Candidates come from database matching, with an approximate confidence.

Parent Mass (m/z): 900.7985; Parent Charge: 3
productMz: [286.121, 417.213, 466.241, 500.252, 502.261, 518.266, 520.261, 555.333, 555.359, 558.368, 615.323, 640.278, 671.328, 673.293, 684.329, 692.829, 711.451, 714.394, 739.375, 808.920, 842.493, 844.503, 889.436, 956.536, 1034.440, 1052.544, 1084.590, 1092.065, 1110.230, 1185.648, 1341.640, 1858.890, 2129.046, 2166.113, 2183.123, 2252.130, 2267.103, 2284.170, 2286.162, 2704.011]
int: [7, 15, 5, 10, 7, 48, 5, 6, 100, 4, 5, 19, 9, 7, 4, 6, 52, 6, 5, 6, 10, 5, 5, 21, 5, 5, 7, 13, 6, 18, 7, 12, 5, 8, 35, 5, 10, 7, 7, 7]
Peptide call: ATMITPWSTNAVEITQNMGVPGIIR, fairly high
Mods: none | Error: -1.4 ppm | Share of listed intensity explained: 72% | From protein: Phosphoribosylformylglycinamidine synthase (purL, A5FAQ1) | Protein positions: 53-77 | Protein's organism: Flavobacterium johnsoniae | Residues the ladder does not order: A1-I4, W7-V12, E13-I14, G19-V20, P21-R25
Marked peaks: {"y5": 555.359, "y7": 711.451, "y8": 842.493, "y9": 956.536, "y10": 1084.590, "y11": 1185.648, "y13^2": 714.394, "y20": 2183.123, "y20^2": 1092.065, "y21": 2284.170, "b4": 417.213, "b5": 518.266, "b6": 615.323, "b17": 1858.890, "y20-17": 2166.113, "b3-18": 286.121, "b5-18": 500.252}

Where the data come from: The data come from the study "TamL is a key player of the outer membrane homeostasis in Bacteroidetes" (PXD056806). This sample is of Flavobacterium johnsoniae origin. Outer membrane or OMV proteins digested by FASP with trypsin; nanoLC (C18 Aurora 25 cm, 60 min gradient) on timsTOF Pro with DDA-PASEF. Conditions of this sample: medium: CYE medium. Digestion was done with trypsin. The data come from timsTOF Pro.